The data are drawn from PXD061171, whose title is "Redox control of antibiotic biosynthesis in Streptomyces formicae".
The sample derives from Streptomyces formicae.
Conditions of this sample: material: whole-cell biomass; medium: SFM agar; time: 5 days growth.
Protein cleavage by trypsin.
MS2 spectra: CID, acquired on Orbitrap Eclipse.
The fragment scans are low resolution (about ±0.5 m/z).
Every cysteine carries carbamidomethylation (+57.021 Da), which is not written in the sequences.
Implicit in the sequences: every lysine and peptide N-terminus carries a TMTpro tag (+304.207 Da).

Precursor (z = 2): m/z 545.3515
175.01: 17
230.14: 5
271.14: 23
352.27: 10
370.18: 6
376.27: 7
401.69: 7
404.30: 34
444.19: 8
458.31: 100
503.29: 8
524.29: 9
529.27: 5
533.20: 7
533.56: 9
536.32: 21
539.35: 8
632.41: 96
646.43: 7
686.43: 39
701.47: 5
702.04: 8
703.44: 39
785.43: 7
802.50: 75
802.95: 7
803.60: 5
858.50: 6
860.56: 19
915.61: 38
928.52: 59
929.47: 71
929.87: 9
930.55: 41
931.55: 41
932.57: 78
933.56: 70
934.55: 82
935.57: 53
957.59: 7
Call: VVEAVLR
Assignment confidence: 99%
Modifications: only the fixed ones
Elemental formula: C43[13C]7H89N11[15N]2O13
Bond coverage: 6 of 6
Observed mass: 1088.688 Da
Stretches of unproven order: none
Ions assigned: 175.01 [y1], 230.14 [y4²⁺], 271.14 [y2-NH3], 370.18 [y3-NH3], 376.27 [a1], 404.30 [b1], 458.31 [y4], 503.29 [b2], 536.32 [parent-H2O²⁺], 632.41 [b3], 686.43 [y6], 703.44 [b4], 802.50 [b5], 915.61 [b6]